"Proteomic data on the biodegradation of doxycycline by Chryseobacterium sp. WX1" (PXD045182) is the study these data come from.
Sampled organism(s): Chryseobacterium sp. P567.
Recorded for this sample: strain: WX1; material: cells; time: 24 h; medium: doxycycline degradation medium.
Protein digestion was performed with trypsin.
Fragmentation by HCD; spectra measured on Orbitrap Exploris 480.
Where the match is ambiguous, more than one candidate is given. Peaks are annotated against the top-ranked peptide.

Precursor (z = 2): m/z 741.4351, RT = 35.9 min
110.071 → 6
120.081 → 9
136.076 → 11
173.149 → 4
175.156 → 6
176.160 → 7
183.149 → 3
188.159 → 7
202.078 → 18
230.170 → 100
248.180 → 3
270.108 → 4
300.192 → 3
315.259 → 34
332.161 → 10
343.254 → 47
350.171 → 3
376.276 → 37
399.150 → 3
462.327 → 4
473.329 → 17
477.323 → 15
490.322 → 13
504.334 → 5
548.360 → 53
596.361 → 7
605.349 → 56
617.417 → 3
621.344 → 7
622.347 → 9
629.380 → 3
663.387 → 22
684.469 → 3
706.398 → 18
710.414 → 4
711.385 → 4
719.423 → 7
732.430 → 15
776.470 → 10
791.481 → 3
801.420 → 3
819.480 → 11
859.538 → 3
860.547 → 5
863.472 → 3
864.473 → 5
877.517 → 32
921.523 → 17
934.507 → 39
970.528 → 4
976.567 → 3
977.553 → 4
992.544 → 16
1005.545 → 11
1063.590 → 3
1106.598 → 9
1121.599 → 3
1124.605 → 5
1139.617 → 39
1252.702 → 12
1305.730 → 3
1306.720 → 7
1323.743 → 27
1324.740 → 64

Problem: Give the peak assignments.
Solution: 376.276 (y1), 477.323 (y2), 548.360 (y3), 663.387 (y4), 776.470 (y5), 877.517 (y6), 992.544 (y7), 1139.617 (y8), 343.254 (b1), 490.322 (b2), 605.349 (b3), 706.398 (b4), 819.480 (b5), 934.507 (b6), 1005.545 (b7), 1106.598 (b8), 1121.599 (y8-H2O), 315.259 (a1), 462.327 (a2), 791.481 (a5), 977.553 (a7), 732.430 (parent-H2O++), 120.081 (imm(F)), 230.170 (tag ion)

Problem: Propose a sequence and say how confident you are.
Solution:
1. (+229.16)-IFDTIDATK(+229.16), 0.99

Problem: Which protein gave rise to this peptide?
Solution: DNA gyrase/topoisomerase IV subunit A (EU348_10420, A0A411DMK3, Chryseobacterium indologenes), residues 471 to 479; the same sequence is also encoded elsewhere (other genes: 5).